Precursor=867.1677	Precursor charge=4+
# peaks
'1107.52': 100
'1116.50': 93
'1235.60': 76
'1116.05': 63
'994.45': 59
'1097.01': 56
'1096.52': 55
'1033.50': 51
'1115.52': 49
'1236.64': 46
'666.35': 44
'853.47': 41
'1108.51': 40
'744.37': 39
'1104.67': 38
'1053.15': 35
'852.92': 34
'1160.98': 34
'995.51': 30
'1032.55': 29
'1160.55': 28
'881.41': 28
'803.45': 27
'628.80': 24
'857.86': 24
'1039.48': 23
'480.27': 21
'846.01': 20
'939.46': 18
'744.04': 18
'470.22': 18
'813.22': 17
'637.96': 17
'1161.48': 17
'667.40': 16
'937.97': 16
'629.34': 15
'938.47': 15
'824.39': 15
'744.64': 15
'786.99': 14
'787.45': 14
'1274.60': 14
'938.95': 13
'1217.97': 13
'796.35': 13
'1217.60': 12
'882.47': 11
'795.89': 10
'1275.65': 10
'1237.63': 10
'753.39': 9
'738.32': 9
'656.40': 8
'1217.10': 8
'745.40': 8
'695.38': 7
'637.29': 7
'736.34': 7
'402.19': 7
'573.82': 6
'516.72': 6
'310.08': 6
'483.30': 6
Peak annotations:
y_2	310.08
y_4	480.27
y_5	666.35
y_6	803.45
y_6²⁺	402.19
y_8	1032.55
y_8²⁺	516.72
y_10	1274.60
y_10²⁺	637.96
y_11²⁺	695.38
y_13²⁺	796.35
y_20²⁺	1116.50
y_20³⁺	744.37
b_6	736.34
b_8	994.45
b_9	1107.52
b_10	1235.60
b_15²⁺	852.92
b_17²⁺	937.97
b_19²⁺	1039.48
b_20²⁺	1097.01
b_21²⁺	1160.98
b_22²⁺	1217.97
b_28³⁺	1053.15
y_15²⁺ or b_16²⁺	881.41
y_5 13C	667.40
b_9 13C	1108.51
y_10 13C	1275.65
Best hit: SEYTVREELKPSGLDGISDDQ[+0.9840]INDHWGLYK
Assignment confidence: tentative
Other candidates: SEYTVREELKPSGLDGISDDQIN[+0.9840]DHWGLYK (tentative)
Same sequence; the site is what is uncertain.

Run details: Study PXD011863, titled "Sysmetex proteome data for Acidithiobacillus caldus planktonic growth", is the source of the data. Origin (species): Acidithiobacillus caldus. Conditions of this sample: material: planktonic cells. The peptides come from proteins digested with trypsin. These spectra were measured on LTQ Orbitrap Elite. Low-resolution MS/MS; allow 0.5 m/z on fragment masses.